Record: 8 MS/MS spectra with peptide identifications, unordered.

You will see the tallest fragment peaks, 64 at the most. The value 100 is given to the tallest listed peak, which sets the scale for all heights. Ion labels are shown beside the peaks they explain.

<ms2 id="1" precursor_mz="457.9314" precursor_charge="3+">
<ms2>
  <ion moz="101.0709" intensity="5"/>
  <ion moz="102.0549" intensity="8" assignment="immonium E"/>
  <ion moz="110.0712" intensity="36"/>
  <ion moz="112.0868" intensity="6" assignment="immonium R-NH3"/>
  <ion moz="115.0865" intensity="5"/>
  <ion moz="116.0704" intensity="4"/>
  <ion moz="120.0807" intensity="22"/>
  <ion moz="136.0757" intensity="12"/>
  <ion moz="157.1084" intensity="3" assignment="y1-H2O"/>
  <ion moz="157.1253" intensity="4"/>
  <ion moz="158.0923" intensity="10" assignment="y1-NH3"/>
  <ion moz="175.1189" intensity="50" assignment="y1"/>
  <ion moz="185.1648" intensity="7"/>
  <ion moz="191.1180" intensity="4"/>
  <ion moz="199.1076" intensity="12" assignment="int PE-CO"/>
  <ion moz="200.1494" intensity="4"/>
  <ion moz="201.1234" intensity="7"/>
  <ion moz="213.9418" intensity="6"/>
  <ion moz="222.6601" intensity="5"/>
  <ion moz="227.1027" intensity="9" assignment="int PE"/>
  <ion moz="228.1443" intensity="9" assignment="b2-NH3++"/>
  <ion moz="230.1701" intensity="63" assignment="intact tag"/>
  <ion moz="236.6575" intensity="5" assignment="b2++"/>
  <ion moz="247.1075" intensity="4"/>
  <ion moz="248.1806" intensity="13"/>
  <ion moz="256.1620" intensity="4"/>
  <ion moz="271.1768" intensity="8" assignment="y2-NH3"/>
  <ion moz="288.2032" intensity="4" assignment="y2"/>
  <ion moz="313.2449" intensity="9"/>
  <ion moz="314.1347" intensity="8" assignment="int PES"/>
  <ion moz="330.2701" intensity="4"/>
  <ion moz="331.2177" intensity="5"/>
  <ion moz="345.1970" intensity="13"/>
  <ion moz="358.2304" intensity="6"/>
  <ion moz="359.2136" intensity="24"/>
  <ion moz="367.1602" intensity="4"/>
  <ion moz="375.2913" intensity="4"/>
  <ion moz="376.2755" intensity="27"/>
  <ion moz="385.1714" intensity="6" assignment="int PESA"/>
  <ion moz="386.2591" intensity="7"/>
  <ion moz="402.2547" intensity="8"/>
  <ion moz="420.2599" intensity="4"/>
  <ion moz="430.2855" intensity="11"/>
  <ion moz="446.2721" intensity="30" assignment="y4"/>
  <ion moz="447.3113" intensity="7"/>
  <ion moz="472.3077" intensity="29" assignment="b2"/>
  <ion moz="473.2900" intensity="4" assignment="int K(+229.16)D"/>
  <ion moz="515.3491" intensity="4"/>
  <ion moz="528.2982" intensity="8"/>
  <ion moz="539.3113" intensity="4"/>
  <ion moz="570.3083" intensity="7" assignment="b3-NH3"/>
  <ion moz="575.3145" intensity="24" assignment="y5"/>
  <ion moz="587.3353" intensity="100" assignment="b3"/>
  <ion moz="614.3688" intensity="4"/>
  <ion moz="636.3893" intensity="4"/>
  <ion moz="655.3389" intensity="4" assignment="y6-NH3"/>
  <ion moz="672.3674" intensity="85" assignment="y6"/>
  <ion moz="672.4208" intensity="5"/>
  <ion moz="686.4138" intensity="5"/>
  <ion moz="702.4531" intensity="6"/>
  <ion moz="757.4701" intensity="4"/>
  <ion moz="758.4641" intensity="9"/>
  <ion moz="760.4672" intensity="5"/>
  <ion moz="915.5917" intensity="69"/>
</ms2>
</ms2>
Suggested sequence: NK(+229.16)DLPESALR (very strong)
Chemical formula: C56[13C]4H103N16[15N]O19
Monoisotopic mass: 1370.7721 Da
Precursor error: +0.2 ppm
Bonds covered: 7 of 9
Organism: Homo sapiens
Precursor neutral mass: 1370.772 Da
Order not fixed by the main ion series: N1-K2, S7-A8

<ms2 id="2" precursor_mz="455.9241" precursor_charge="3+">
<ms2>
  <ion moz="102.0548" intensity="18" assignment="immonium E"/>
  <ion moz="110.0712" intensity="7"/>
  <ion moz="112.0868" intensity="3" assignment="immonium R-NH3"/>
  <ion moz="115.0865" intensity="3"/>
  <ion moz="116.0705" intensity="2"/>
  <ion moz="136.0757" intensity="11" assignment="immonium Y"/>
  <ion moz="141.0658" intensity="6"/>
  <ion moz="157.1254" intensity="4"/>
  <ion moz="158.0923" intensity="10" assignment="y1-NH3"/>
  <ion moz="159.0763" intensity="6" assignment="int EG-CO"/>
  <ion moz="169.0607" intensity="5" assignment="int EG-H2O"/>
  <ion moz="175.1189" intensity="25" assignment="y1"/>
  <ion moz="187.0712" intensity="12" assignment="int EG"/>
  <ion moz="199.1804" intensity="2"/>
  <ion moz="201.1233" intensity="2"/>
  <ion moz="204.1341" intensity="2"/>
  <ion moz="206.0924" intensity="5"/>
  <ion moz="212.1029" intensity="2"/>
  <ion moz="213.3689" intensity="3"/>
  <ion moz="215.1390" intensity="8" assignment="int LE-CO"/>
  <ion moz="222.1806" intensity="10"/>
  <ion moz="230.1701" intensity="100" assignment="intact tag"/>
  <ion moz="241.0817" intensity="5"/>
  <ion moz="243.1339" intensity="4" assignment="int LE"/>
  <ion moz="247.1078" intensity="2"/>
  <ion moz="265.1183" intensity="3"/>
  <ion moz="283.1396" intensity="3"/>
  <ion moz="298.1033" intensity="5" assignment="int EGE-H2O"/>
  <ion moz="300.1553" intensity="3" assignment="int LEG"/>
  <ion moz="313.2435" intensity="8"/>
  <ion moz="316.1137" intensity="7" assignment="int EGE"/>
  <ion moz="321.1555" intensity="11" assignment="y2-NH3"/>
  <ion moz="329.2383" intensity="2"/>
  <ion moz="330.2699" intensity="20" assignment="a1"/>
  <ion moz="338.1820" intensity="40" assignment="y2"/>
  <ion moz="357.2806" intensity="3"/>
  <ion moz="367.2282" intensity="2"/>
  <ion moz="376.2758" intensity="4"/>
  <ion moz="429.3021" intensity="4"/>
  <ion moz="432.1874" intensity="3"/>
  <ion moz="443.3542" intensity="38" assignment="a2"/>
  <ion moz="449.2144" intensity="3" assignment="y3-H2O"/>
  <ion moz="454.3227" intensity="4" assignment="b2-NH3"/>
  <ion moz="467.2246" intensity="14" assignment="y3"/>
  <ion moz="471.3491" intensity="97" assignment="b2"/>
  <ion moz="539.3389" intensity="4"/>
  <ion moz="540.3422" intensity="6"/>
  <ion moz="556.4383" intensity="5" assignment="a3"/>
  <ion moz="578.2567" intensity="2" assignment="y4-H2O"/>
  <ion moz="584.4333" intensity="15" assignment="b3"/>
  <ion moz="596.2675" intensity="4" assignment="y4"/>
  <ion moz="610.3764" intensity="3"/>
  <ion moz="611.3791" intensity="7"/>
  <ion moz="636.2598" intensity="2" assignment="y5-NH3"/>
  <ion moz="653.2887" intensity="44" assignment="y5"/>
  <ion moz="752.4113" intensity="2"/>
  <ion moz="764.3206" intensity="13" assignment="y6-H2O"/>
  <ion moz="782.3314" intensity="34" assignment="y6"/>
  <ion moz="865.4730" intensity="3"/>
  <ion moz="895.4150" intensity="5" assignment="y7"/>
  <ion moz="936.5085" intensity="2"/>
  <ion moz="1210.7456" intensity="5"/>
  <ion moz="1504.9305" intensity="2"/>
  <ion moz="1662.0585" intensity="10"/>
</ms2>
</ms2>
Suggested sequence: K(+229.16)LLEGEEYR (strong)
Chemical formula: C58[13C]4H101N14[15N]O19
Monoisotopic mass: 1364.7503 Da
Precursor error: +0.1 ppm
Bonds covered: 7 of 8
Precursor neutral mass: 1364.750 Da
Order not fixed by the main ion series: K1-L2

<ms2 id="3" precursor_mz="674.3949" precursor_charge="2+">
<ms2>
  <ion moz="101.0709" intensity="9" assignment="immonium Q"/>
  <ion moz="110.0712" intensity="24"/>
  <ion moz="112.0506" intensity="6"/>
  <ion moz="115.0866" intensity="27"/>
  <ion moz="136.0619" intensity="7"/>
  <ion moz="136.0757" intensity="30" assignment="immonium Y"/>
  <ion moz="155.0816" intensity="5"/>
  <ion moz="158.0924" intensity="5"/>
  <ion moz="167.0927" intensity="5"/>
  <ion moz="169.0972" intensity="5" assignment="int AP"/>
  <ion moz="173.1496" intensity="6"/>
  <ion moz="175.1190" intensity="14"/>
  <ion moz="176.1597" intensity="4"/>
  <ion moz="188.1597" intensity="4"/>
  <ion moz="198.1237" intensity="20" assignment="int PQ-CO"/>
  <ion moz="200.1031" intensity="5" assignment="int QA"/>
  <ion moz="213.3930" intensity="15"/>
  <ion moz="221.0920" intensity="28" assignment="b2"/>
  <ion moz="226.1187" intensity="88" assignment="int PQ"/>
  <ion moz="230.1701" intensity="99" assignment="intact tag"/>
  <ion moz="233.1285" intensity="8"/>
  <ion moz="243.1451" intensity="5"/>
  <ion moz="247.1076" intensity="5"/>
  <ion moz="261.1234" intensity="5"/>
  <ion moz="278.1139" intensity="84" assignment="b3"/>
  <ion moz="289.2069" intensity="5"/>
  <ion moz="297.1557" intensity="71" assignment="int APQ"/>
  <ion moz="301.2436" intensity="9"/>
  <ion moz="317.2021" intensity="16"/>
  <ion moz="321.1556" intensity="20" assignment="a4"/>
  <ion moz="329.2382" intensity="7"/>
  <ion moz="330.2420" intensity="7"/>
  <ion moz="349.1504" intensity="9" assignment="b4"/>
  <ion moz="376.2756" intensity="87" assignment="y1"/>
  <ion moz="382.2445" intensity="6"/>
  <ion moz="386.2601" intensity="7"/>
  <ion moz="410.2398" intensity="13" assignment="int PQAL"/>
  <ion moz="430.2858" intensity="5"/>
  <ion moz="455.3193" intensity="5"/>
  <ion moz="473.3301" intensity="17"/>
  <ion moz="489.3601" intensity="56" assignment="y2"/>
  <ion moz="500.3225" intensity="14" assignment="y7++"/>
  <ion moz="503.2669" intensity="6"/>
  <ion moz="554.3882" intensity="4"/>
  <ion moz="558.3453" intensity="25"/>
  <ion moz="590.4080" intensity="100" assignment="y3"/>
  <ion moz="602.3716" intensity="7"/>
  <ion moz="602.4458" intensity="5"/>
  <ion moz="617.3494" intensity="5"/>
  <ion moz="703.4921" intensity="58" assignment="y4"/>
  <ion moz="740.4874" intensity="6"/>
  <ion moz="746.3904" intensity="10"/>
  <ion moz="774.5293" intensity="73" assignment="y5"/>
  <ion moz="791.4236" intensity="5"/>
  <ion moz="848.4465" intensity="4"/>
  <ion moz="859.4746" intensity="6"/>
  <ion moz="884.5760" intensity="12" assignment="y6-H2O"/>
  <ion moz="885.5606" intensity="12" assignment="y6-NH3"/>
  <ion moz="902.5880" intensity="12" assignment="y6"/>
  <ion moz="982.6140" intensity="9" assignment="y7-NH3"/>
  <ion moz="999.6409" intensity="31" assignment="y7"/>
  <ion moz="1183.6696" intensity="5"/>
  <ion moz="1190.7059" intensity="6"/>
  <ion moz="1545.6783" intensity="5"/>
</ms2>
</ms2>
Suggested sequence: YGGAPQALTLK(+229.16) (very strong)
Chemical formula: C59[13C]4H103N14[15N]O17
Monoisotopic mass: 1346.7761 Da
Precursor error: -0.6 ppm
Bonds covered: 9 of 10
Organism: Homo sapiens
Precursor neutral mass: 1346.775 Da
Order not fixed by the main ion series: Y1-G2

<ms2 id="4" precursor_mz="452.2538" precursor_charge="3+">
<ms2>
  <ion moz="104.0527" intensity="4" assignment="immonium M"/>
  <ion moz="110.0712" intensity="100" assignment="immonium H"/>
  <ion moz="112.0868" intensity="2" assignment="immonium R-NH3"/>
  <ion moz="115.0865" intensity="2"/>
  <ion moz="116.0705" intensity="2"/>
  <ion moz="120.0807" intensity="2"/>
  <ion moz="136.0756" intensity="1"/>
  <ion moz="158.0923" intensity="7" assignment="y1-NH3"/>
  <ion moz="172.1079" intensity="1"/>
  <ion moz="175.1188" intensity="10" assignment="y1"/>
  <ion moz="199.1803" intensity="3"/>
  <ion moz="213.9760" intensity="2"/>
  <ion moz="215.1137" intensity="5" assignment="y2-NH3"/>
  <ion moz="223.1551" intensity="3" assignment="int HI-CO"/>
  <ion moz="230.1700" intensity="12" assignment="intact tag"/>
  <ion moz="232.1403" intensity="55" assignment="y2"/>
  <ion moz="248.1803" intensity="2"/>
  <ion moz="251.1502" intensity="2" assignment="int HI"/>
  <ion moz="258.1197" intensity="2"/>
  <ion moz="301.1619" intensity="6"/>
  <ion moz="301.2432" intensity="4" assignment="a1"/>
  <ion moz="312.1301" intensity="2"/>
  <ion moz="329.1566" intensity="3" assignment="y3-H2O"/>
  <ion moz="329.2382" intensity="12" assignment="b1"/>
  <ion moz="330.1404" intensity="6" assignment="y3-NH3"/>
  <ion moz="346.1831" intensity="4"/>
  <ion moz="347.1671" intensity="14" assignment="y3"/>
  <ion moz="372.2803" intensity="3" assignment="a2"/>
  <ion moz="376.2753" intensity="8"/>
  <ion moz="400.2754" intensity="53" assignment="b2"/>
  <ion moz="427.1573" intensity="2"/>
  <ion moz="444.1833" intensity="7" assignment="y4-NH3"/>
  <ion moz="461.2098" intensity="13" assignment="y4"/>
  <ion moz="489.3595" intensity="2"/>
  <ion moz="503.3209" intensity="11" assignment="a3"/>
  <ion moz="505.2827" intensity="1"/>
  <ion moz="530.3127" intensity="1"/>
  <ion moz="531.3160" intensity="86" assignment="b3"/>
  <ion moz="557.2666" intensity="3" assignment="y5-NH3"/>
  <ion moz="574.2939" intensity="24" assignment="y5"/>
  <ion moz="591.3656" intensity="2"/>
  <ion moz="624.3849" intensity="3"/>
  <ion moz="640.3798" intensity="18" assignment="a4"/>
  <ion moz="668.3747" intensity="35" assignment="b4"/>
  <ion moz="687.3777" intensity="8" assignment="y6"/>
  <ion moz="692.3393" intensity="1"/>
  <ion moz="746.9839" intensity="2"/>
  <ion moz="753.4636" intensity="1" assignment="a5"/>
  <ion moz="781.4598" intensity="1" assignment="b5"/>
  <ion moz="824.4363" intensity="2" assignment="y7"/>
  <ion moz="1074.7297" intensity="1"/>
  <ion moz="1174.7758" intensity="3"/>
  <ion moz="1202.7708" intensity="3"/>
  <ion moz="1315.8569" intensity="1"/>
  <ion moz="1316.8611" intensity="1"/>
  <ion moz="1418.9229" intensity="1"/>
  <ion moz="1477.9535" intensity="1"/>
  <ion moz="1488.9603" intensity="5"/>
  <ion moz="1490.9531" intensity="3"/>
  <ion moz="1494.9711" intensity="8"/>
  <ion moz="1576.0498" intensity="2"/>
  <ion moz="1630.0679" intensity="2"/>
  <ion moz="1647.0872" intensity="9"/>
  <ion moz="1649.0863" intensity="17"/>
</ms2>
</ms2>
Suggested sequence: (+229.16)-VAMHILNN(+0.98)GR (very strong)
Chemical formula: C55[13C]4H100N17[15N]O16S
Monoisotopic mass: 1353.7390 Da
Precursor error: +0.4 ppm
Bonds covered: 9 of 9
Organism: Homo sapiens
Precursor neutral mass: 1353.740 Da
Order not fixed by the main ion series: none

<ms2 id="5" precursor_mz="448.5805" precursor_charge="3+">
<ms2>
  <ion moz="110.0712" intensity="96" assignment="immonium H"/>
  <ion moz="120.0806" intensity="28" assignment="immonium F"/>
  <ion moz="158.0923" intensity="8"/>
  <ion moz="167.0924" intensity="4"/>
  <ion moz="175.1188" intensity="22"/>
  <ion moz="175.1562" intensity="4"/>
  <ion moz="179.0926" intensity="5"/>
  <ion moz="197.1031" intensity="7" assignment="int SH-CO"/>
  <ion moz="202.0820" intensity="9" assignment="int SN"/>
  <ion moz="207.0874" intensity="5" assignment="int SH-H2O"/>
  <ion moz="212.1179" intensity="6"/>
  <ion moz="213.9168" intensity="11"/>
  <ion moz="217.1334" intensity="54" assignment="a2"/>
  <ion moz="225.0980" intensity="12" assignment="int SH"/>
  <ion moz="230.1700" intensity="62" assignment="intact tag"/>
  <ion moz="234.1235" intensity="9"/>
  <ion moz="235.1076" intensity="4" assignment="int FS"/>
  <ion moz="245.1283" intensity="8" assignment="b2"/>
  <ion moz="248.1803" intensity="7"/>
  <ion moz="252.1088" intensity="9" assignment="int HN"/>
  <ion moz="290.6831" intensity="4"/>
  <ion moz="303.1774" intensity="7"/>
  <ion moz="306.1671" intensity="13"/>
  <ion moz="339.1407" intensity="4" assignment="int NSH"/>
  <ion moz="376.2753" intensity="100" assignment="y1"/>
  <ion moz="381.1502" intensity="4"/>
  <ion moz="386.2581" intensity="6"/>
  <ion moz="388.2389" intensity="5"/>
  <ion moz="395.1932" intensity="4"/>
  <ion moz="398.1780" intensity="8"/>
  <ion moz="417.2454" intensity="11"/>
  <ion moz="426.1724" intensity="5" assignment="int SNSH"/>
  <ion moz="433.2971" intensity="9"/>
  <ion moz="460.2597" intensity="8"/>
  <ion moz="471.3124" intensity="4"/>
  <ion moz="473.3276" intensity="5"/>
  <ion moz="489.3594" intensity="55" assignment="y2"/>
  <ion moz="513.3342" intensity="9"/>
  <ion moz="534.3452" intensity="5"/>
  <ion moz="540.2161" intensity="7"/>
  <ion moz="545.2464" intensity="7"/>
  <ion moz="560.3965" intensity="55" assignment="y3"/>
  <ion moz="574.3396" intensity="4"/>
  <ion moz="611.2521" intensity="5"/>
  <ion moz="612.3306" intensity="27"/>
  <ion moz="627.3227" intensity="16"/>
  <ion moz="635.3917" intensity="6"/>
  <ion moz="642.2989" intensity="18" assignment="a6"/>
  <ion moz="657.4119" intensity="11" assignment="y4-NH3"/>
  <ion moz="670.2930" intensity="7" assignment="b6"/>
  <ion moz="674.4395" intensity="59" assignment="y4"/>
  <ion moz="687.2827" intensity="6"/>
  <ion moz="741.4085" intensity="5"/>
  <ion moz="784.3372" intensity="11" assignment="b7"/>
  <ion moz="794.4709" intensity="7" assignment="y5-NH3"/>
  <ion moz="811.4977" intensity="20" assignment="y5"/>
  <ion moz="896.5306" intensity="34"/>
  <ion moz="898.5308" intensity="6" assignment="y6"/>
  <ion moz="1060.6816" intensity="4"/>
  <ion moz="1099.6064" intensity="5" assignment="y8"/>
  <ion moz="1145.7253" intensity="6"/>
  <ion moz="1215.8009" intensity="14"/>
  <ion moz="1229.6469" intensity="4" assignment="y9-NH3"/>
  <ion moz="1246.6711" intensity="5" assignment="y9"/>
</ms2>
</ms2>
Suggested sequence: PFSNSHNALK(+229.16) (very strong)
Chemical formula: C57[13C]4H95N16[15N]O17
Monoisotopic mass: 1342.7196 Da
Precursor error: +0.0 ppm
Bonds covered: 8 of 9
Organism: Homo sapiens
Precursor neutral mass: 1342.720 Da
Order not fixed by the main ion series: S3-N4

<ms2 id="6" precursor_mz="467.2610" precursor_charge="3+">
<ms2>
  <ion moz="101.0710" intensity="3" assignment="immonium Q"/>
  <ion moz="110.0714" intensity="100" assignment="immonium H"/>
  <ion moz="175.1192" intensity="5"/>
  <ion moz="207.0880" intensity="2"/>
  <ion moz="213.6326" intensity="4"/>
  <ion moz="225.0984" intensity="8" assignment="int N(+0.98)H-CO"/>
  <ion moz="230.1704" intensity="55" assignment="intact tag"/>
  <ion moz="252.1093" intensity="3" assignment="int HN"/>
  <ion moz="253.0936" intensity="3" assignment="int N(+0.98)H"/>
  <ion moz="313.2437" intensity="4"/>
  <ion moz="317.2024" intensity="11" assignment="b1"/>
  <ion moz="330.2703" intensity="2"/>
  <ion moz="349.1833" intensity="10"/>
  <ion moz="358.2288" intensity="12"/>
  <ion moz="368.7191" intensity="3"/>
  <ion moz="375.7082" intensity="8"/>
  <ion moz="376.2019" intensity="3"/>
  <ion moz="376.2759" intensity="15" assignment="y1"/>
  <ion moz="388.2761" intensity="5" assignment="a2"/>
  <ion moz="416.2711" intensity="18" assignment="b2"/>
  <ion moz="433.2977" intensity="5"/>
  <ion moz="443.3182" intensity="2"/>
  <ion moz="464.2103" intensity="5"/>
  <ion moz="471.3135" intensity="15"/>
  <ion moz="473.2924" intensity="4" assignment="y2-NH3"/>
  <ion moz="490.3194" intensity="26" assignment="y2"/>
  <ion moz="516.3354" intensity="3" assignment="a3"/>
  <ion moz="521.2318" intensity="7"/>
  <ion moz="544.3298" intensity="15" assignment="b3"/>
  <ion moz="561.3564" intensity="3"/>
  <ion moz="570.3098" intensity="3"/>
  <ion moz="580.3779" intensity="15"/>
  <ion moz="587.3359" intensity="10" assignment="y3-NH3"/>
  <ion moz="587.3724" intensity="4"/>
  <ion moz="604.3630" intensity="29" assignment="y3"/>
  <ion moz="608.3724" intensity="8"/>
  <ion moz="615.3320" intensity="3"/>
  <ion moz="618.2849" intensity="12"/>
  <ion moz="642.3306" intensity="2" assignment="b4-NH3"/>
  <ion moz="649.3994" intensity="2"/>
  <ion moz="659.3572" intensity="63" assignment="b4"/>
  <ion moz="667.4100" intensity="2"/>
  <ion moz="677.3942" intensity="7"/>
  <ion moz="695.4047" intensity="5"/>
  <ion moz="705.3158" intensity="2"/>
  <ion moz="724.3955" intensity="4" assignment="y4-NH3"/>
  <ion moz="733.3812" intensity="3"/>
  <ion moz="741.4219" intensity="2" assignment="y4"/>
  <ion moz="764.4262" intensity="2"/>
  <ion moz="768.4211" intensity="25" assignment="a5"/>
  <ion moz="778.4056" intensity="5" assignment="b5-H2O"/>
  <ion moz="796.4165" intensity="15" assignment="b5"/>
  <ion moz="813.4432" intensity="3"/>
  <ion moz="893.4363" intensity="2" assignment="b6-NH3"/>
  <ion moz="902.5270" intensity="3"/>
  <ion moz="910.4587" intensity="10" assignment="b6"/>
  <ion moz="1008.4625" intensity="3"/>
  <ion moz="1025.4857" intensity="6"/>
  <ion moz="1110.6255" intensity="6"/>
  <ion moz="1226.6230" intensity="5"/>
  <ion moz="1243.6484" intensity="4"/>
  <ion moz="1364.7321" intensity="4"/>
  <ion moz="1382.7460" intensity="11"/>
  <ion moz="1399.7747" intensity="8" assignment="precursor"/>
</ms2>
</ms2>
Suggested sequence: (+229.16)-SVQN(+0.98)HNNK(+229.16) (very strong)
Chemical formula: C53[13C]8H100N16[15N]2O19
Monoisotopic mass: 1398.7621 Da
Precursor error: -0.7 ppm
Bonds covered: 7 of 7
Organism: Homo sapiens
Precursor neutral mass: 1398.761 Da
Order not fixed by the main ion series: none

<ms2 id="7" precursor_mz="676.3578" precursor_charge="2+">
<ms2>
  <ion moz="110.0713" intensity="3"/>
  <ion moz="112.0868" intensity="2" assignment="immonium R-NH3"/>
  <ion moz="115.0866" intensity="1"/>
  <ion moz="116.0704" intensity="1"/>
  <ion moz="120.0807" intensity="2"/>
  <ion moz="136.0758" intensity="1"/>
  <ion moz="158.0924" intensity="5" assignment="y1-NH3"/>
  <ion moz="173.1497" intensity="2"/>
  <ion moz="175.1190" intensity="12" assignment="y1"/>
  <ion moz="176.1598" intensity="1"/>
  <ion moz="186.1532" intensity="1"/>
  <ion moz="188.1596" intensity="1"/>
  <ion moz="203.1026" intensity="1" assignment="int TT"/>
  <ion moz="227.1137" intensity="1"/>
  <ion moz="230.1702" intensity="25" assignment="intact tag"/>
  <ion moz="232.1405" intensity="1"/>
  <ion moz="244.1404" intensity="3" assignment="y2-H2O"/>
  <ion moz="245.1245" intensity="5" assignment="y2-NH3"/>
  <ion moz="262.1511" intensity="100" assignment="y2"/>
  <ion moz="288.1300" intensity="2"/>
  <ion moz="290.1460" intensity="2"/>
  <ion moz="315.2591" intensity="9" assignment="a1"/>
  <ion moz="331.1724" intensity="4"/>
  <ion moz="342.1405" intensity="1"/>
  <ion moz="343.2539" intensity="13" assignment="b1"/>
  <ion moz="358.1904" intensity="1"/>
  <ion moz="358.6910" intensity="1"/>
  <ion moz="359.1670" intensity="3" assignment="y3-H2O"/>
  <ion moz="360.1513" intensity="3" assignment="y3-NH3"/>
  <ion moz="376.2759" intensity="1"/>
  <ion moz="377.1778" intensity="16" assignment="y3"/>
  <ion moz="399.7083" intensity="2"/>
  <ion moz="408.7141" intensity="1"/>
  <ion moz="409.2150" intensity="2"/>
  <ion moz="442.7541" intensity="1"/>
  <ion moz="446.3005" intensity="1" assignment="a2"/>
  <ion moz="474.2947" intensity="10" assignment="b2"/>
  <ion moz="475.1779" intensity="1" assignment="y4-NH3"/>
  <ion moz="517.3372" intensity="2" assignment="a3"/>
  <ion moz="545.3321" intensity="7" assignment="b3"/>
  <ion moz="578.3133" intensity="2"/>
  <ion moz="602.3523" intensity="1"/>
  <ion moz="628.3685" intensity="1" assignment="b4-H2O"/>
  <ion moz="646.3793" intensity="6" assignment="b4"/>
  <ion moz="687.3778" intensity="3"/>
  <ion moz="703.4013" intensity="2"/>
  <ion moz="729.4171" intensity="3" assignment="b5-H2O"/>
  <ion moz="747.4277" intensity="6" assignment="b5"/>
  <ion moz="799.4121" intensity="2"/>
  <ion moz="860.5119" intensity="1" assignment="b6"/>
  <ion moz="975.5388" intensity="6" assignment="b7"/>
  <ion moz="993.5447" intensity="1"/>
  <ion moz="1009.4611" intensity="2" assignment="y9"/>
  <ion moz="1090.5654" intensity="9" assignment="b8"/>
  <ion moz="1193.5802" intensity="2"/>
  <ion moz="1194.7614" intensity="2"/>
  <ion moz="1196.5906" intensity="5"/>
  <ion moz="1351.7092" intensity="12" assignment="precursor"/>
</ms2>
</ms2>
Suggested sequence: (+229.16)-IMATTIDN(+0.98)SR (very strong)
Chemical formula: C53[13C]4H99N14[15N]O20S
Monoisotopic mass: 1350.7016 Da
Precursor error: -0.4 ppm
Bonds covered: 9 of 9
Organism: Homo sapiens
Precursor neutral mass: 1350.701 Da
Order not fixed by the main ion series: none

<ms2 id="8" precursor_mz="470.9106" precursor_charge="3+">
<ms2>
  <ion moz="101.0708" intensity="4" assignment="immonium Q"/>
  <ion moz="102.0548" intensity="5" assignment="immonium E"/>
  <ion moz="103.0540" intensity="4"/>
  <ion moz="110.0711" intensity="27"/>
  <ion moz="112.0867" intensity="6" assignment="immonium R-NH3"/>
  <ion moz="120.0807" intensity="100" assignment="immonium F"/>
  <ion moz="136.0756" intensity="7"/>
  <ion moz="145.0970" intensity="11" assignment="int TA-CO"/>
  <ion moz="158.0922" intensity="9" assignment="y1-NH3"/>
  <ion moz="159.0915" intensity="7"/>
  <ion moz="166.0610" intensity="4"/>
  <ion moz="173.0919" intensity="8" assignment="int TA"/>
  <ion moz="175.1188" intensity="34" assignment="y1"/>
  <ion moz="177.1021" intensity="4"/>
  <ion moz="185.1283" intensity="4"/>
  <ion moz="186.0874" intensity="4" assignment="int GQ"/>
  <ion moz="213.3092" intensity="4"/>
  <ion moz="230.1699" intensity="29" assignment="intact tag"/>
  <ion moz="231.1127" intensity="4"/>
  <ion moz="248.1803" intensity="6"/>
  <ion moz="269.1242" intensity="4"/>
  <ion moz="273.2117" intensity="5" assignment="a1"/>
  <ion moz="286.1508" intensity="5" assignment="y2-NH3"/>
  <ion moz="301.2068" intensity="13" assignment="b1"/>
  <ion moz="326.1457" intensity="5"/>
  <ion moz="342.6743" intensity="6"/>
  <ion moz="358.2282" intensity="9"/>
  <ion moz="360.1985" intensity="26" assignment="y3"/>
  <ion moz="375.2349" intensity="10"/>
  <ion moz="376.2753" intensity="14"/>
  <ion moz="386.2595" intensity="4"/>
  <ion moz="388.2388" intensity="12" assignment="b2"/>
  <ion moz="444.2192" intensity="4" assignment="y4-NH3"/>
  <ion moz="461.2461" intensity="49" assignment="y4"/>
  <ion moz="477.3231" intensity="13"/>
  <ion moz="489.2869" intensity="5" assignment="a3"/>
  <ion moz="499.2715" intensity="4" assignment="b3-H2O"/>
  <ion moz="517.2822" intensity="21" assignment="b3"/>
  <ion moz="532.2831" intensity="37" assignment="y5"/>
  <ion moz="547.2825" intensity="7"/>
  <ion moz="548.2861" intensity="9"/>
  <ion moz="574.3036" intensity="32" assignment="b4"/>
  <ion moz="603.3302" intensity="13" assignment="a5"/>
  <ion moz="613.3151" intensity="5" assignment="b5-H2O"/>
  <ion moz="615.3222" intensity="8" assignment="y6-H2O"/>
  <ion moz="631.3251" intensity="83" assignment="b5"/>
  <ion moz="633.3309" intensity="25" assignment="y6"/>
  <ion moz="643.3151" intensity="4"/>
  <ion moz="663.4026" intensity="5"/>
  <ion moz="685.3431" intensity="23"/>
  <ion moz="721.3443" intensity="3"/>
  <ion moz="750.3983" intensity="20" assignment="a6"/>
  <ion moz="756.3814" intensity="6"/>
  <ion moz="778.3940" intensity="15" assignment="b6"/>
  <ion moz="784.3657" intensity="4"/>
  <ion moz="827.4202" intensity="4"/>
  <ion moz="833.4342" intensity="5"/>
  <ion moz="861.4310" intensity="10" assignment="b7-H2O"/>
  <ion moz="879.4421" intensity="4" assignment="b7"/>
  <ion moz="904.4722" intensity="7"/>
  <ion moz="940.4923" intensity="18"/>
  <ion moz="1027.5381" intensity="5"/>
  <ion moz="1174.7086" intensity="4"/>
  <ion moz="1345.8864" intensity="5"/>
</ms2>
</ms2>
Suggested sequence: (+229.16)-ASEGGFTATGQR (very strong)
Chemical formula: C56[13C]4H96N17[15N]O21
Monoisotopic mass: 1409.7102 Da
Precursor error: -0.2 ppm
Bonds covered: 10 of 11
Organism: Homo sapiens
Precursor neutral mass: 1409.710 Da
Order not fixed by the main ion series: G10-Q11

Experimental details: The analysed material came from Homo sapiens. Digested with trypsin. The instrument in this experiment was Q Exactive HF-X. Charge deconvolution was applied to those fragments whose charge was readable.